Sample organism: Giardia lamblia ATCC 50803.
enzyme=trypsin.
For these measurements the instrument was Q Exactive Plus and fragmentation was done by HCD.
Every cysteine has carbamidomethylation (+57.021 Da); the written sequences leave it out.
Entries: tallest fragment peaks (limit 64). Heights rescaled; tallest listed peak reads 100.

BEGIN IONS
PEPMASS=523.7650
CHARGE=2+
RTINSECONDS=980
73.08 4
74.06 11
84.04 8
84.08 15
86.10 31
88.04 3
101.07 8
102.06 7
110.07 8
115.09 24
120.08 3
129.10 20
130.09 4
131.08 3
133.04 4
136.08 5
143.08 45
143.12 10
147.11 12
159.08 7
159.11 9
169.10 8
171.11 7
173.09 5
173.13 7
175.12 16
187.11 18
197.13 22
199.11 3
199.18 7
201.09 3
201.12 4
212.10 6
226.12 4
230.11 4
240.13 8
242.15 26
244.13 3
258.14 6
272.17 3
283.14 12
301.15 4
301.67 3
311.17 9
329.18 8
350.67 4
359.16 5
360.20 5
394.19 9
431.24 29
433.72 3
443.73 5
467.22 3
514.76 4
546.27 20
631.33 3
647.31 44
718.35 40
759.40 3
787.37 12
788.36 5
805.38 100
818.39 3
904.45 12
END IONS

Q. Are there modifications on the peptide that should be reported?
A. No, none to report.

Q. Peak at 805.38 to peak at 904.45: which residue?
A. They sit 99.07 apart, and that matches valine (V) (residue mass 99.07).

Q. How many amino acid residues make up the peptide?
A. Length: 11 residues.

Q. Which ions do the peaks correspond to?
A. 175.12 -> y1 +R, 360.20 -> y3 +AN, 431.24 -> y4 +A, 546.27 -> y5 +D, 647.31 -> y6 +T, 718.35 -> y7 +A, 805.38 -> y8 +S, 904.45 -> y9 +V, 143.08 -> b2 +AA, 242.15 -> b3 +V, 329.18 -> b4 +S, 350.67 -> y7-H2O 2+, 787.37 -> y8-H2O, 788.36 -> y8-NH3, 394.19 -> y8-H2O 2+, 443.73 -> y9-H2O 2+, 311.17 -> b4-H2O, 115.09 -> a2, 514.76 -> p-H2O 2+, 131.08 -> int(SA-CO), 143.12 -> int(AV-CO), 159.08 -> int(SA), 159.11 -> int(VS-CO), 169.10 -> int(VS-H2O), 171.11 -> int(AV), 173.09 -> int(AT), 187.11 -> int(VS), 240.13 -> int(AVS-H2O), 258.14 -> int(AVS), 359.16 -> int(ATDA), 74.06 -> immonium T, 88.04 -> immonium D

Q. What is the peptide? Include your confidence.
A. AAVSATDAANR, high, 99%